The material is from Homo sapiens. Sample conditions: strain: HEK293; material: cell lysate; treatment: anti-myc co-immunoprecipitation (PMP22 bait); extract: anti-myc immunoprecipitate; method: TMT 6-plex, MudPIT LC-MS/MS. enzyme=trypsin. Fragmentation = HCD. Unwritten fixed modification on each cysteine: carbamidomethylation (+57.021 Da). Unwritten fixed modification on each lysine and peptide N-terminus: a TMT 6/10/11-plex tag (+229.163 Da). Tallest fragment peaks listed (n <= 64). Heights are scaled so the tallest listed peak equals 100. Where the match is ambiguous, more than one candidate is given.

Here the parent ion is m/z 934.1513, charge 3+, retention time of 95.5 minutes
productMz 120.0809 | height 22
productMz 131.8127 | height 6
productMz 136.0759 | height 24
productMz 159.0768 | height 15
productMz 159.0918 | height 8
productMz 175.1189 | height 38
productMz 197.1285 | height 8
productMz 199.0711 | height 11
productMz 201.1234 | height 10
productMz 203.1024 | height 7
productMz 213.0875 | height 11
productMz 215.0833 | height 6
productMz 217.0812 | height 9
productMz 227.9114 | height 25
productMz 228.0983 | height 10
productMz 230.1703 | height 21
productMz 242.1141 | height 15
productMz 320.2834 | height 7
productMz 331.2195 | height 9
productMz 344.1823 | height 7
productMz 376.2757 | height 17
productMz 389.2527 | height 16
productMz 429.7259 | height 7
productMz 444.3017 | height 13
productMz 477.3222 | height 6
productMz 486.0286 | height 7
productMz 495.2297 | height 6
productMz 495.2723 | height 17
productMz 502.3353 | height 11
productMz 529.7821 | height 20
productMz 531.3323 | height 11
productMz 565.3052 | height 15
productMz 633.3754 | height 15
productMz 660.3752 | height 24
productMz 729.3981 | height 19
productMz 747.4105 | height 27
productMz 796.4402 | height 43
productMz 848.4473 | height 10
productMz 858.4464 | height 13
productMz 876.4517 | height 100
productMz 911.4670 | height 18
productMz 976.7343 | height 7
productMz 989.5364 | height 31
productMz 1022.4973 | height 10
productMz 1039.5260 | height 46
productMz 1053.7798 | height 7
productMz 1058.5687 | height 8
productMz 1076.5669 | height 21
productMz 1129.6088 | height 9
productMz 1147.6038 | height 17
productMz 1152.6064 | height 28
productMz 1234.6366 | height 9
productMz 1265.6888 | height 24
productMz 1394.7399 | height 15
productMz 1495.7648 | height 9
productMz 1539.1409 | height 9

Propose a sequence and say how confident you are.
1) TISESELSASATELLQDYMLTLR | 99%

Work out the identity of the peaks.
136.0759: immonium Y | 159.0768: int(SA) | 175.1189: y1 | 199.0711: int(SE-18) | 201.1234: int(IS) | 217.0812: int(SE) | 230.1703: cleaved tag | 331.2195: b1 | 344.1823: int(TEL) | 389.2527: y3 | 444.3017: b2 | 502.3353: y4 | 531.3323: b3 | 633.3754: y5 | 660.3752: b4 | 729.3981: b5-18 | 747.4105: b5 | 796.4402: y6 | 858.4464: b6-18 | 876.4517: b6 | 911.4670: y7 | 989.5364: b7 | 1022.4973: y8-17 | 1039.5260: y8 | 1076.5669: b8 | 1147.6038: b9 | 1152.6064: y9 | 1234.6366: b10 | 1265.6888: y10 | 1394.7399: y11

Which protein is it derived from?
Cerebral cavernous malformations 2 protein (CCM2, Q9BSQ5), residues 285 to 307.

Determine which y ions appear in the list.
y1, y3, y4, y5, y6, y7, y8, y9, y10 and y11.

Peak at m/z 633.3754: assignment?
Peak m/z 633.3754 -> y5: the last 5 residues (MLTLR), charge 1+.